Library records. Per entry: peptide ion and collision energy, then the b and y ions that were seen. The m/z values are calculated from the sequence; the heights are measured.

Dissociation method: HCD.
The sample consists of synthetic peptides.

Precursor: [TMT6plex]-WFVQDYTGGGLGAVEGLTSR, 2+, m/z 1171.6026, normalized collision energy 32
<peaks>
175.119:19 y1
262.151:8 y2
363.199:10 y3
416.250:85 b1
476.283:3 y4
533.304:58 y5
563.318:76 b2
662.386:67 b3
761.415:11 y7
790.445:38 b4
832.452:7 y8
889.474:17 y9
905.472:100 b5
1002.558:6 y10
1059.579:8 y11
1068.535:20 b6
1116.601:10 y12
1169.583:12 b7
1173.622:30 y13
1226.604:5 b8
1274.670:24 y14
1283.626:7 b9
1340.647:7 b10
1437.733:40 y15
1453.731:5 b11
1552.760:12 y16
1581.790:4 b13
1680.819:11 y17
1779.887:6 y18
1809.901:3 b15
1926.956:4 y19
</peaks>

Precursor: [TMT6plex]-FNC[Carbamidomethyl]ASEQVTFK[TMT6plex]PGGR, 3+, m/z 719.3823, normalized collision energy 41
<peaks>
175.119:24 y1
232.140:5 y2
289.162:5 y3
372.240:6 y5(2+)
377.239:31 b1
386.215:100 y4
445.774:7 y6(2+)
491.282:31 b2
496.298:10 y7(2+)
545.832:4 y8(2+)
609.861:9 y9(2+)
651.312:30 b3
674.383:1 y10(2+)
717.899:3 y11(2+)
722.349:28 b4
743.473:9 y5
753.417:3 y12(2+)
809.381:22 b5
885.966:3 b11(2+)
890.541:9 y6
938.424:24 b6
991.589:21 y7
1066.483:17 b7
1090.657:9 y8
1165.551:4 b8
1218.716:4 y9
1266.599:2 b9
1347.758:2 y10
1413.667:1 b10
1434.790:4 y11
1505.827:2 y12
</peaks>

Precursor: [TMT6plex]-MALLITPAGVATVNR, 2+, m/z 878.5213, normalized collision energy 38
<peaks>
175.119:23 y1
289.162:5 y2
361.211:64 b1
388.230:2 y3
432.248:96 b2
489.278:5 y4
545.332:100 b3
560.315:7 y5
658.416:95 b4
716.405:5 y7
771.500:44 b5
787.442:4 y8
872.548:38 b6
884.495:59 y9
985.543:40 y10
1040.638:3 b8
1097.659:7 b9
1098.627:41 y11
1196.727:2 b10
1211.711:34 y12
1324.795:20 y13
1395.832:26 y14
</peaks>

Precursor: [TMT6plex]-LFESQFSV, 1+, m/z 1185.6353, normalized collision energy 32
<peaks>
343.254:74 b1
490.323:53 b2
619.365:100 b3
706.397:60 b4
834.456:89 b5
981.524:52 b6
1068.556:25 b7
</peaks>

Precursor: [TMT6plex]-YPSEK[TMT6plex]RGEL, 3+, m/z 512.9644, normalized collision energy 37
<peaks>
132.102:14 y1
393.234:77 b1
416.266:68 y5(2+)
532.313:36 b5(2+)
572.830:100 y8(2+)
577.318:14 b3
706.361:23 b4
</peaks>

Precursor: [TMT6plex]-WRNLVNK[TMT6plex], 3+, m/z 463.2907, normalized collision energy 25
<peaks>
245.663:4 y2(2+)
286.679:18 b2(2+)
295.197:8 y3(2+)
343.700:19 b3(2+)
376.276:32 y1
400.242:8 b4(2+)
449.777:19 b5(2+)
490.319:100 y2
506.798:7 b6(2+)
572.351:6 b2
589.387:23 y3
702.471:11 y4
799.478:4 b4
816.514:12 y5
898.546:4 b5
</peaks>

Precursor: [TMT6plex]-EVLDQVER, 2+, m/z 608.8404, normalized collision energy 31
<peaks>
175.119:47 y1
304.162:2 y2
359.213:19 b1
403.230:2 y3
458.281:16 b2
531.289:86 y4
571.365:15 b3
646.315:6 y5
686.392:100 b4
759.400:9 y6
814.451:33 b5
858.468:20 y7
913.519:18 b6
1042.562:33 b7
</peaks>

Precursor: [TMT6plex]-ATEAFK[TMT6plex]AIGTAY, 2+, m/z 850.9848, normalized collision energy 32
<peaks>
182.081:7 y1
301.207:18 b1
402.255:13 b2
531.298:22 b3
553.834:38 b6(2+)
589.353:82 b7(2+)
602.335:18 b4
645.895:100 b8(2+)
674.405:52 b9(2+)
724.929:84 b10(2+)
749.403:15 b5
760.448:88 b11(2+)
952.567:20 y7
1099.635:14 y8
1106.661:12 b6
1170.672:15 y9
1177.698:9 b7
1299.715:11 y10
1347.804:3 b9
1400.762:17 y11
</peaks>